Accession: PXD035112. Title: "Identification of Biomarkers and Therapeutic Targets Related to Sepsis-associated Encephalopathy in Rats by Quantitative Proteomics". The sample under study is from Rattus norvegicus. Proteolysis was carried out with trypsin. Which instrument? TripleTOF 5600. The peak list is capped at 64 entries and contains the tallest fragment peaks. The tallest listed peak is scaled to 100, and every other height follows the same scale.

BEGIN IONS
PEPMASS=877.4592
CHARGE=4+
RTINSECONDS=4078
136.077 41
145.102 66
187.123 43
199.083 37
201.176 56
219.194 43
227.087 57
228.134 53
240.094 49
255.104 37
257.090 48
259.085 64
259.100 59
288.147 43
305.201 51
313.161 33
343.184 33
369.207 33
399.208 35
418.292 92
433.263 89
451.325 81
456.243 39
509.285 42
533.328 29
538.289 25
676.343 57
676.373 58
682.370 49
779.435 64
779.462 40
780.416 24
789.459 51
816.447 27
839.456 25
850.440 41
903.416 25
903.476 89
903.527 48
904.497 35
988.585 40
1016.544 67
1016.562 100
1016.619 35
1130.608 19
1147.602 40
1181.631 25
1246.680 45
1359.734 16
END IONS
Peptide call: (+304.21)-QQDLNIMVLASSSTVVMQDESFPAC(+57.02)K(+304.21) (confidence 0.90)
Chemical formula: C136[13C]14H248N38[15N]2O49S3; Calculated monoisotopic mass: 3505.7716 Da; Precursor error: +10.3 ppm; Explained intensity: 30%; Backbone bonds with an ion: 10 of 25; From protein: Microtubule-associated protein 1B (Map1b, P15205); Protein positions: 2433-2458; Precursor neutral mass: 3505.808 Da
Annotation: y1 (451.325), y3 (682.370), y4 (779.435), b1 (433.263), b3 (676.343), b5 (903.476), b6 (1016.562), b7 (1147.602), b8 (1246.680), b9 (1359.734), a2 (533.328), DLNI internal (456.243)